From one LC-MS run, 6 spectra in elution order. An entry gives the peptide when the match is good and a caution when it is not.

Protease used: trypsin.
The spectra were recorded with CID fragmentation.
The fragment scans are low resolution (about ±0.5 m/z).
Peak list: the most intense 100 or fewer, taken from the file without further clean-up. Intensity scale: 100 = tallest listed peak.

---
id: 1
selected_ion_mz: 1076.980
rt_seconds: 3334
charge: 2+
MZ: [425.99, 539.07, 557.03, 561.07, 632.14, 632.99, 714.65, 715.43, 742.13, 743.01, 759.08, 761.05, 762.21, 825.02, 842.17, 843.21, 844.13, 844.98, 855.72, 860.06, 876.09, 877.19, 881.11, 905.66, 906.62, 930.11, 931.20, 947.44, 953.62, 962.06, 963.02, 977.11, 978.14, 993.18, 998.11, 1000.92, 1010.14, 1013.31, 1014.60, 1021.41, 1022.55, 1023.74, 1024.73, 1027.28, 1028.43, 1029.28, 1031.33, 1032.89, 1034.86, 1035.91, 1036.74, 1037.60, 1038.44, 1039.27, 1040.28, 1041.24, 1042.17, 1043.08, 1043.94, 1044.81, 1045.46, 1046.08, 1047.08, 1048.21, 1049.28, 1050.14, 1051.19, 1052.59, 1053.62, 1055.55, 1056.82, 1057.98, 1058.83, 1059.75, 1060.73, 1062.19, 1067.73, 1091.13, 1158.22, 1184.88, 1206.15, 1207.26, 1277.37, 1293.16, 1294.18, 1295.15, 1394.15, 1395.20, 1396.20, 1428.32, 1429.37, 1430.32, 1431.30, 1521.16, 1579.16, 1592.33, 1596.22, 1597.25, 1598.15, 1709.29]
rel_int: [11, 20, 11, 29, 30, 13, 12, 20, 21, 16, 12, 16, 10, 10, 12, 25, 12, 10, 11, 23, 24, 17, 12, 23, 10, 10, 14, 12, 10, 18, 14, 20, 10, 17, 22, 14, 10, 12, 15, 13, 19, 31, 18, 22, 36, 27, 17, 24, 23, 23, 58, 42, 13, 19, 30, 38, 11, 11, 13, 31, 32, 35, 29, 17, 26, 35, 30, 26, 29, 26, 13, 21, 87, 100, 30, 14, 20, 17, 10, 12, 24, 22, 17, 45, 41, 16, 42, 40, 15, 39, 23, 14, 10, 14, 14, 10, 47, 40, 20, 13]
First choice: DNLTLW(ox)TSDNTDEAGDEIK (probable)
Explained intensity: 34%
Bond coverage: 12 of 18
Annotation:
y5	561.07
y6	632.14
y7	761.05
y8	876.09
y9	977.11
y10	1091.13
y11	1206.15
y12	1293.16
y13	1394.15
y14	1596.22
y15	1709.29
y16++	905.66
b5	557.03
b6	759.08
b7	860.06
b9	1062.19
b11	1277.37
b13	1521.16
b14	1592.33
b4-H2O	425.99
b5-H2O	539.07
b6-NH3	742.13
b7-H2O	842.17
b7-NH3	843.21
b8-NH3	930.11
b10-H2O	1158.22
parent-H2O++	1067.73
y6 iso1	632.99
y7 iso1	762.21
b7-NH3 iso1	844.13
y8 iso1	877.19
y9 iso1	978.14
y11 iso1	1207.26
y12 iso1	1294.18
y13 iso1	1395.20
y14 iso1	1597.25

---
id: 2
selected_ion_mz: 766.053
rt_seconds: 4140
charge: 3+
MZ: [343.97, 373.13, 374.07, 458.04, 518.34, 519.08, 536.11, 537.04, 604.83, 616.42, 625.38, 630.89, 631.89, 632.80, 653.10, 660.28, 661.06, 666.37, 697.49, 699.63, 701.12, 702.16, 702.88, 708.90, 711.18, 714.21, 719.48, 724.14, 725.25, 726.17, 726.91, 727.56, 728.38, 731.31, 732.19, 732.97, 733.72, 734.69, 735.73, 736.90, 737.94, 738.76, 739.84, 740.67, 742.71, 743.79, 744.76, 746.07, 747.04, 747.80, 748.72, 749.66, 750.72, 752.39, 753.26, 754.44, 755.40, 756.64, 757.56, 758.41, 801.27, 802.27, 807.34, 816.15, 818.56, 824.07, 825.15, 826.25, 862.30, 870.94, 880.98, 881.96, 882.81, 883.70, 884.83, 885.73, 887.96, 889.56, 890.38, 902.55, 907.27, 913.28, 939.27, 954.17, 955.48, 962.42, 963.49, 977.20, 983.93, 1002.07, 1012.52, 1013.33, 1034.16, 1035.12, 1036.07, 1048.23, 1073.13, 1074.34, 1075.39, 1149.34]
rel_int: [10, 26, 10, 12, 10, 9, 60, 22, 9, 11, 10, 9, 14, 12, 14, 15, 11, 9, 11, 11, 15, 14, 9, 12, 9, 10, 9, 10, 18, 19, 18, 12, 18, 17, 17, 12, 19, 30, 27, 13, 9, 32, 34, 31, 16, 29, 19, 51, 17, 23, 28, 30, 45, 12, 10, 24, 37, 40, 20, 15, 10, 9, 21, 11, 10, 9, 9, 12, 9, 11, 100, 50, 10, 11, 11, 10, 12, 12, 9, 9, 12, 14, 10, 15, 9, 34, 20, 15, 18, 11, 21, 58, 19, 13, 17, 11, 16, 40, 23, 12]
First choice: VIM(ox)ATYEDPLLGDVQVYPEK (probable)
Explained intensity: 15%
Bond coverage: 5 of 19
Annotation:
y3	373.13
y4	536.11
y11++	630.89
b8	939.27
b11++	631.89
b16++	880.98
b17++	962.42
y4 iso1	537.04

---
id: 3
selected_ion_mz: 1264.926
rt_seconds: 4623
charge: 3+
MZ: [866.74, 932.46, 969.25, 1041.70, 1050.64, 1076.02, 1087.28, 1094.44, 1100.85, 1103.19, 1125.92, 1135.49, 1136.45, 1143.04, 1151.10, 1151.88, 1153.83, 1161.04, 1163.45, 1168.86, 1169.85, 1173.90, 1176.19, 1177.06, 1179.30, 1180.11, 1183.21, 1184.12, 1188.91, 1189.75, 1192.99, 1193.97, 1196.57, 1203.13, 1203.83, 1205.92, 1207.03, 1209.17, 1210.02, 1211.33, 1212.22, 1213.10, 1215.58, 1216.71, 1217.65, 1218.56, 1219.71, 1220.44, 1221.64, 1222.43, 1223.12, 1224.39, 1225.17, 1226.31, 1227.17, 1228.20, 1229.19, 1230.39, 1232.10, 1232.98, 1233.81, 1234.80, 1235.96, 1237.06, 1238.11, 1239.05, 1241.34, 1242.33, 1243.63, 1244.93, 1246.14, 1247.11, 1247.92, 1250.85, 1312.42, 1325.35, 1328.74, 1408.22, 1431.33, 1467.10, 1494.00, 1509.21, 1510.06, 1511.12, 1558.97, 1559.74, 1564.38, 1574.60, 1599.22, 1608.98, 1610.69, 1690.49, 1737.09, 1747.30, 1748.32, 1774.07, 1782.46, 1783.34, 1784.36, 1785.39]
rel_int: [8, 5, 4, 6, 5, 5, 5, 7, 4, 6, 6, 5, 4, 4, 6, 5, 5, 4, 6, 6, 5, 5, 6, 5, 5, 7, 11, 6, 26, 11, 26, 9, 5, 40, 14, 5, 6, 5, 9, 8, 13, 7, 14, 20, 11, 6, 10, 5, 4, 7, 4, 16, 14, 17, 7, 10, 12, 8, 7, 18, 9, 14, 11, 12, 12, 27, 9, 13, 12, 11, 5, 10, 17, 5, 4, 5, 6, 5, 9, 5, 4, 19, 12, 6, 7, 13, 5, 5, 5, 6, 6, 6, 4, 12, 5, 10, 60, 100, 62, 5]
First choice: DAPM(ox)FVVGVNEHEYKPDLDIVSNASC(cam)TTNC(cam)LAPL (likely)
Annotation:
y22++	1241.34
y25++	1431.33
y27++	1509.21
y28++	1558.97
y32+++	1203.13
b9	932.46
b21++	1192.99
b22++	1237.06
b31++	1747.30
b32++	1782.46

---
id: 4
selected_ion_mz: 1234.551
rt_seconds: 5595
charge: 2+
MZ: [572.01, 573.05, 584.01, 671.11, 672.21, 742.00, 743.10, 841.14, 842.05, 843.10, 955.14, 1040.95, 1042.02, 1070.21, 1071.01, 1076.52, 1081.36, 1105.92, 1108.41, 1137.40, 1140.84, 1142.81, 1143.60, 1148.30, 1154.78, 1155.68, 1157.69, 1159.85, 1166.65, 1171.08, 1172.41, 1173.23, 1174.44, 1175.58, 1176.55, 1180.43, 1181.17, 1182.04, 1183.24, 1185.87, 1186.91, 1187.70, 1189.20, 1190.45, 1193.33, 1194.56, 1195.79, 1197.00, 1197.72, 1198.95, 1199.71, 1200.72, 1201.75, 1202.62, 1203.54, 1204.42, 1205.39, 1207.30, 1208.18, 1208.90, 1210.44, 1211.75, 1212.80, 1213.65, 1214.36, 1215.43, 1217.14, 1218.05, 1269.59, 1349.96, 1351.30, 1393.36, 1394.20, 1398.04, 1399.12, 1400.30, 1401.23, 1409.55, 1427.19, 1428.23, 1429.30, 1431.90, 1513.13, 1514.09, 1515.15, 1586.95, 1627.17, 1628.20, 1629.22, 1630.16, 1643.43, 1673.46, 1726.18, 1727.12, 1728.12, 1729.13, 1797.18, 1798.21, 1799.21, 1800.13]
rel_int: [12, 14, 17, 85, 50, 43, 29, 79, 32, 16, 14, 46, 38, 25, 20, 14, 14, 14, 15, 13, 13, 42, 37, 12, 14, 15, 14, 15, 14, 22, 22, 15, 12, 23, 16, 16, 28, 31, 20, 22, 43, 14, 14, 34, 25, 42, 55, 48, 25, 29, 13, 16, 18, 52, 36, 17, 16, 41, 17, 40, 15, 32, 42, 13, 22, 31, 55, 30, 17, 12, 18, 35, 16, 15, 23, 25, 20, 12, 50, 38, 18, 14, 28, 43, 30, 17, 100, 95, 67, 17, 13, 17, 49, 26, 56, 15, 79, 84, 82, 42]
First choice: no confident match

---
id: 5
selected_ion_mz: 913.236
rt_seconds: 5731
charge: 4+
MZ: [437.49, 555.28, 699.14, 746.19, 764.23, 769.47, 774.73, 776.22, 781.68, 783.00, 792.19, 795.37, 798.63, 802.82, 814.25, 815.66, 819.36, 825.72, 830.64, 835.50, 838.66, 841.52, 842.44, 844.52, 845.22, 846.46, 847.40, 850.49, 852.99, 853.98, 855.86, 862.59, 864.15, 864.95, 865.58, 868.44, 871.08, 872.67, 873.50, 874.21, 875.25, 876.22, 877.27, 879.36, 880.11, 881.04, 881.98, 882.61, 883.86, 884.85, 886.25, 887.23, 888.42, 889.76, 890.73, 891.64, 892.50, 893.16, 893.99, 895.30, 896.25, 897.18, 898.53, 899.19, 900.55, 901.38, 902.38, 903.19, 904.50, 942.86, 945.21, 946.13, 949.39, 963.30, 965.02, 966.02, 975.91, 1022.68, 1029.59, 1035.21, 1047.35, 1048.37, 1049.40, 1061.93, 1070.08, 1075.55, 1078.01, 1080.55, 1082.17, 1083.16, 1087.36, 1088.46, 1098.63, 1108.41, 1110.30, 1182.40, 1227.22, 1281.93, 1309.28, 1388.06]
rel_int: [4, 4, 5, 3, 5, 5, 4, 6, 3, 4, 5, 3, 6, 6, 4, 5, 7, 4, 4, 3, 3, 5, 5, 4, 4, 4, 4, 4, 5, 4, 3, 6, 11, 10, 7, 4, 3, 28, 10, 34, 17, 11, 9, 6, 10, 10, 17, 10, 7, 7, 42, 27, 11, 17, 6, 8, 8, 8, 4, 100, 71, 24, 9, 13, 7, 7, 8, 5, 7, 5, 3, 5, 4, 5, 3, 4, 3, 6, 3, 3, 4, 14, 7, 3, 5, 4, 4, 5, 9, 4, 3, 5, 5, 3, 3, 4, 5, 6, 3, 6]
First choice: no peptide assigned

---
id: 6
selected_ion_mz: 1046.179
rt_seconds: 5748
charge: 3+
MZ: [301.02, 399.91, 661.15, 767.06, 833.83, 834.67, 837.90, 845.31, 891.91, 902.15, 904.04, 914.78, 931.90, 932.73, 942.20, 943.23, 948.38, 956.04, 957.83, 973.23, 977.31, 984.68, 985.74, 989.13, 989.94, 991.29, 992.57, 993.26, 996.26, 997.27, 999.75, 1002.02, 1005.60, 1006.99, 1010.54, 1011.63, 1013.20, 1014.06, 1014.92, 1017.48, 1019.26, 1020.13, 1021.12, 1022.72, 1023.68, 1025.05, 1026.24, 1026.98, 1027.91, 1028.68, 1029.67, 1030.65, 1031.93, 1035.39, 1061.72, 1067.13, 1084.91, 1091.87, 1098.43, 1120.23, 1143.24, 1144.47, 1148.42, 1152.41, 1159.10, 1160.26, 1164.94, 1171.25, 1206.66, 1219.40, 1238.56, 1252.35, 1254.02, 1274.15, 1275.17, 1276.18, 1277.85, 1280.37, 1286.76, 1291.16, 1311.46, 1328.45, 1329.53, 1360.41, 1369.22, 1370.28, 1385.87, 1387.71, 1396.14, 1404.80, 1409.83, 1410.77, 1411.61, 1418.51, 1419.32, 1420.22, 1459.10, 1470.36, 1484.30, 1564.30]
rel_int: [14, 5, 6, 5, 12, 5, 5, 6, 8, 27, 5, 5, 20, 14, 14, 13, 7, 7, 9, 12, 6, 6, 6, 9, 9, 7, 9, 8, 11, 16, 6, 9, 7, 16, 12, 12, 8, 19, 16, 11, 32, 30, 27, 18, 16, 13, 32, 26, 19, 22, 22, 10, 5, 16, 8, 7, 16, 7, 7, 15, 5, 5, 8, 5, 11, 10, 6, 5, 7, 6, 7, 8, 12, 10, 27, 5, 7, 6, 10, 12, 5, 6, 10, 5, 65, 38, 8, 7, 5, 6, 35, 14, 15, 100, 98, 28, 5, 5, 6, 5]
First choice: (fo)-GPLENLADHLADPVNNNAWAYATNFVPGK (unlikely)
Annotation:
y3	301.02
y15++	833.83
y17++	931.90
y18++	989.94
y19++	1025.05
b19++	1035.39
b23++	1238.56
b25++	1369.22
b26++	1418.51
b24-H2O++	1286.76
b26-H2O++	1409.83